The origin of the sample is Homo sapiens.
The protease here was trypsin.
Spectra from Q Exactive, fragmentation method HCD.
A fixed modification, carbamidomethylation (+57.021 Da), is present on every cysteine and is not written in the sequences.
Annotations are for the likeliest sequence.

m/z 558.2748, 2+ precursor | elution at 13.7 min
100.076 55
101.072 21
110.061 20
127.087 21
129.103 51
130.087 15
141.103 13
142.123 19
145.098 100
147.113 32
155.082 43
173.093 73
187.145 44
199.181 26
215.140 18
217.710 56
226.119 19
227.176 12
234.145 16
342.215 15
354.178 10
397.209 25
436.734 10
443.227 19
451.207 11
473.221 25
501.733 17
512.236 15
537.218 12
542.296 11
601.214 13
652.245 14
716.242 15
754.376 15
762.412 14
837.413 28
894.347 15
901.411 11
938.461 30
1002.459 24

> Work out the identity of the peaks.
y1-H2O 129.103, y1-NH3 130.087, y1 147.113, a2 187.145, b2 215.140, y2 234.145, y3 397.209, y6^2 451.207, y7^2 501.733, y4 512.236, y5 754.376, y6-CH4SO 837.413, y6 901.411, y7-CH4SO 938.461, y7 1002.459

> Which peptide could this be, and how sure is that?
1. ITM[Oxidation]K[GG]DYSK: 0.99